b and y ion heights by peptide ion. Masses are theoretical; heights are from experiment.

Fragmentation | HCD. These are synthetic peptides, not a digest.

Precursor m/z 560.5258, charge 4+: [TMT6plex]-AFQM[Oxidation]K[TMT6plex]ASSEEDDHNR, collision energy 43
175.119[40] = y1
213.614[27] = y3^2
271.128[17] = y4^2
289.162[35] = y2
301.207[41] = b1
328.641[9] = y5^2
393.162[3] = y6^2
426.221[100] = y3
448.276[62] = b2
501.200[3] = y8^2
540.817[29] = b5^2
541.248[35] = y4
576.334[69] = b3
619.852[6] = b7^2
656.275[31] = y5
663.368[4] = b8^2
727.889[4] = b9^2
758.863[3] = y11^2
785.317[21] = y6
914.360[8] = y7
1001.392[7] = y8
1088.424[7] = y9
1159.461[3] = y10

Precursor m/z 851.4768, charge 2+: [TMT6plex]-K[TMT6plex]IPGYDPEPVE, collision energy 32
148.060[2] = y1
247.129[8] = y2
344.182[41] = y3
509.328[5] = b5^2
566.842[100] = b6^2
570.277[6] = y5
587.428[23] = b1
615.368[5] = b7^2
679.890[27] = b8^2
700.512[19] = b2
728.416[6] = b9^2
777.950[3] = b10^2
854.586[2] = b4
1002.441[2] = y9
1017.650[3] = b5
1132.677[16] = b6
1358.772[7] = b8

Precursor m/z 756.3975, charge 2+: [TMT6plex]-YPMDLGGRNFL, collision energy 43
132.102[2] = y1
279.170[6] = y2
393.234[100] = b1
490.286[6] = b2
549.314[4] = y4
560.284[5] = y10^2
606.336[3] = y5
621.327[8] = b3
663.357[34] = y6
736.354[56] = b4
776.441[62] = y7
849.438[7] = b5
891.468[7] = y8
906.459[5] = b6
963.481[4] = b7
1022.509[4] = y9
1119.562[26] = y10

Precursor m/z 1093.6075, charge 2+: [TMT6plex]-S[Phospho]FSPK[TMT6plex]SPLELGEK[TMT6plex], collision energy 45
376.276[100] = y1
397.169[10] = b1
505.318[44] = y2
562.340[76] = y3
675.424[50] = y4
778.477[14] = y10^2
804.466[27] = y5
917.551[9] = y6
1014.603[51] = y7
1101.635[25] = y8
1555.946[5] = y10

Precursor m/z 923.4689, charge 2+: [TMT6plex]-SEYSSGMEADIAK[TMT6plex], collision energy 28
317.202[19] = b1
376.276[59] = y1
446.245[49] = b2
447.313[47] = y2
560.397[100] = y3
609.308[27] = b3
675.424[13] = y4
696.340[20] = b4
746.461[24] = y5
765.371[3] = y12^2
783.372[13] = b5
840.394[9] = b6
875.504[14] = y6
971.434[12] = b7
1006.544[5] = y7
1063.566[11] = y8
1100.477[19] = b8
1150.598[11] = y9
1171.514[7] = b9
1237.630[14] = y10
1286.541[45] = b10
1399.625[11] = b11
1400.693[15] = y11
1470.662[9] = b12
1529.735[3] = y12

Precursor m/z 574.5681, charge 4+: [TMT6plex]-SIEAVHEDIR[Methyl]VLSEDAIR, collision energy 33
175.119[11] = y1
359.240[17] = y3
430.286[7] = b2
433.750[20] = b6^2
434.245[7] = y11^3
465.259[1] = b10^3
474.267[4] = y4
498.272[12] = b7^2
522.946[67] = y13^3
535.977[3] = b12^3
536.809[2] = y9^2
555.785[57] = b8^2
555.969[7] = y14^3
559.329[26] = b3
564.988[2] = b13^3
579.648[10] = y15^3
593.351[100] = y10^2
603.310[3] = y5
612.327[2] = b9^2
630.366[52] = b4
646.344[18] = b15^3
650.865[21] = y11^2
660.357[2] = y17^3
670.023[5] = b16^3
690.342[8] = y6
715.386[67] = y12^2
729.434[48] = b5
783.915[60] = y13^2
803.426[2] = y7
833.450[5] = y14^2
868.968[3] = y15^2
902.494[3] = y8
933.489[2] = y16^2
969.013[3] = b15^2
1004.531[3] = b16^2

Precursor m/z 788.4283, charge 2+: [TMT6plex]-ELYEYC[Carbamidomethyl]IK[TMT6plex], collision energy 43
359.213[100] = b1
376.276[47] = y1
472.297[53] = b2
489.360[18] = y2
635.360[28] = b3
649.390[19] = y3
764.403[41] = b4
812.454[14] = y4
927.466[13] = b5
941.496[6] = y5
1087.497[7] = b6
1104.560[5] = y6
1217.644[3] = y7

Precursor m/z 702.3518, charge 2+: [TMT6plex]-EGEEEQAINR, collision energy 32
175.119[88] = y1
289.162[17] = y2
359.213[65] = b1
402.246[10] = y3
416.234[14] = b2
473.283[17] = y4
545.277[53] = b3
601.342[64] = y5
674.319[66] = b4
730.384[48] = y6
803.362[77] = b5
859.427[42] = y7
931.421[55] = b6
988.469[10] = y8
1002.458[100] = b7
1045.491[82] = y9
1115.542[49] = b8
1229.585[57] = b9

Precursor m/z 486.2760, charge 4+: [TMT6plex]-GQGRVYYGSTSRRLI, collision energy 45
132.102[8] = y1
287.192[27] = b1
314.690[67] = b4^2
364.224[29] = b5^2
401.287[8] = y3
415.250[40] = b2
445.264[12] = y8^2
445.756[100] = b6^2
472.272[48] = b3
514.606[11] = b12^3
526.796[28] = y9^2
527.288[43] = b7^2
552.637[21] = y14^3
555.798[53] = b8^2
599.314[22] = b9^2
608.328[33] = y10^2
657.862[16] = y11^2

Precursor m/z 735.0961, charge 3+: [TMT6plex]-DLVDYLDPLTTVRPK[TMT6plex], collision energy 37
345.197[10] = b1
364.753[1] = y4^2
376.276[2] = y1
458.281[9] = b2
465.800[1] = y6^2
473.328[12] = y2
557.350[8] = b3
570.869[100] = y8^2
628.382[2] = y9^2
629.430[1] = y3
672.377[23] = b4
684.924[1] = y10^2
766.456[6] = y11^2
823.969[3] = y12^2
829.546[2] = y5
835.440[8] = b5
865.980[1] = b13^2
873.504[2] = y13^2
930.046[2] = y14^2
930.593[5] = y6
948.524[4] = b6
1043.677[1] = y7
1063.551[32] = b7
1140.730[8] = y8
1255.757[3] = y9

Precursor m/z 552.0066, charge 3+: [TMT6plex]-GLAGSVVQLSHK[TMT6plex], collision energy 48
257.171[19] = y2^2
287.192[12] = b1
300.687[5] = y3^2
376.276[69] = y1
400.276[24] = b2
471.313[25] = b3
513.335[25] = y2
528.334[41] = b4
600.367[25] = y3
615.366[100] = b5
684.414[1] = y11^2
713.451[10] = y4
714.435[46] = b6
813.503[10] = b7
841.509[1] = y5
941.562[5] = b8